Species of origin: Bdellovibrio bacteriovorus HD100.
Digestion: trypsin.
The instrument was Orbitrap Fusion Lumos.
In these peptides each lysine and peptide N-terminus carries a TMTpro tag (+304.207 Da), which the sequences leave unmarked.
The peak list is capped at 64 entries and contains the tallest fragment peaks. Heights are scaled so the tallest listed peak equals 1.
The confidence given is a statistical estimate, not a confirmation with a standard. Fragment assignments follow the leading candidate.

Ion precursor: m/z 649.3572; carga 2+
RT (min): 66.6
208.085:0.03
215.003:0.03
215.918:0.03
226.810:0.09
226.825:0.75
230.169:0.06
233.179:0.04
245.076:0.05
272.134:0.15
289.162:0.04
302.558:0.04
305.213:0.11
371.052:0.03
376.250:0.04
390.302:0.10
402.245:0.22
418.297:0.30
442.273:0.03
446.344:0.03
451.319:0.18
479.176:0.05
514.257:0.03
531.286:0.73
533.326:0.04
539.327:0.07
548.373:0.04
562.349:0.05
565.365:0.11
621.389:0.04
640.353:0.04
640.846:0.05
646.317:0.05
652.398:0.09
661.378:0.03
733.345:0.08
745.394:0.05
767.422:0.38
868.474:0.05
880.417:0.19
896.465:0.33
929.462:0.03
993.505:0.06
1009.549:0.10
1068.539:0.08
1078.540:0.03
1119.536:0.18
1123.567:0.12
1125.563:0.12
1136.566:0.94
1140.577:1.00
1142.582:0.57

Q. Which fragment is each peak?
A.
- 289.162: y2+
- 402.245: y3+
- 531.286: y4+
- 646.317: y5+
- 733.345: y6+
- 880.417: y7+
- 418.297: b1+
- 565.365: b2+
- 652.398: b3+
- 767.422: b4+
- 896.465: b5+
- 1009.549: b6+
- 272.134: y2-NH3+
- 514.257: y4-NH3+
- 390.302: a1+
- 868.474: a5+
- 640.353: precursor-H2O++
- 640.846: precursor-NH3++
- 479.176: int FSDE
- 305.213: cleaved tag

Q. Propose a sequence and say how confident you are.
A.
1. LFSDELNR - very high

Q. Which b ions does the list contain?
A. b1, b2, b3, b4, b5 and b6.

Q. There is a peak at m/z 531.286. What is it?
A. m/z 531.286 = y4+; the last 4 residues (ELNR), charge 1+.

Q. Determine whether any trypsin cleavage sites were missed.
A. Count: 0.